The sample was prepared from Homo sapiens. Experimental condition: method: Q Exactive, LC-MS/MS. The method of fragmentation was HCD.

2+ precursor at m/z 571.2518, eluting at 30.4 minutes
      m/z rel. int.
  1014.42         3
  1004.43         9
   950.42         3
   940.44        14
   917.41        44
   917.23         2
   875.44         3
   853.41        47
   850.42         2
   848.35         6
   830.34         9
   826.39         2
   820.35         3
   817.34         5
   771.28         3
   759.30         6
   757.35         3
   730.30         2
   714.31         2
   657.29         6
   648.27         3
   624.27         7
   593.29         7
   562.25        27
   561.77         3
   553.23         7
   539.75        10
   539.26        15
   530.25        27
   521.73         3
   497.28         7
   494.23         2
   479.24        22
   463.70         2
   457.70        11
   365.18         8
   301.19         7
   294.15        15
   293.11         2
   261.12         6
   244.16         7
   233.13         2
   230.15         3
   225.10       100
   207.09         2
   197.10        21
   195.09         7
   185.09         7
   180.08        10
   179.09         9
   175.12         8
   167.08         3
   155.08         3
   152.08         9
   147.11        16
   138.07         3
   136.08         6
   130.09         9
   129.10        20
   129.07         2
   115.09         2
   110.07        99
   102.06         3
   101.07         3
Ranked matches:
  HSPYYEAM(+15.99)K - near certain
Molecular formula: C51H72N12O16S
Error: -1.7 ppm
Explained intensity: 75%
Backbone bonds with an ion: 8 of 8
Source protein: Heat shock protein 75 kDa, mitochondrial (TRAP1, Q12931)
Protein positions: 510-518
Measured neutral mass: 1140.489 Da
Residues the ladder does not order: none
Peak annotations: 147.11 (y(1)) | 294.15 (y(2)) | 365.18 (y(3)) | 494.23 (y(4)) | 657.29 (y(5)) | 820.35 (y(6)) | 917.41 (y(7)) | 1004.43 (y(8)) | 225.10 (b(2)) | 648.27 (b(5)) | 848.35 (b(7)) | 129.10 (y(1)-H2O) | 130.09 (y(1)-NH3) | 230.15 (y(2)-CH4SO) | 301.19 (y(3)-CH4SO) | 593.29 (y(5)-CH4SO) | 853.41 (y(7)-CH4SO) | 940.44 (y(8)-CH4SO) | 207.09 (b(2)-H2O) | 759.30 (b(6)-H2O) | 830.34 (b(7)-H2O) | 197.10 (a(2)) | 539.26 (precursor-CH4SO 2+) | 562.25 (precursor-H2O 2+) | 167.08 (int SP-H2O) | 185.09 (int SP) | 233.13 (int PY-CO) | 261.12 (int PY) | 293.11 (int YE) | 553.23 (int PYYE) | 624.27 (int PYYEA) | 102.06 (Imm-E) | 110.07 (Imm-H) | 136.08 (Imm-Y)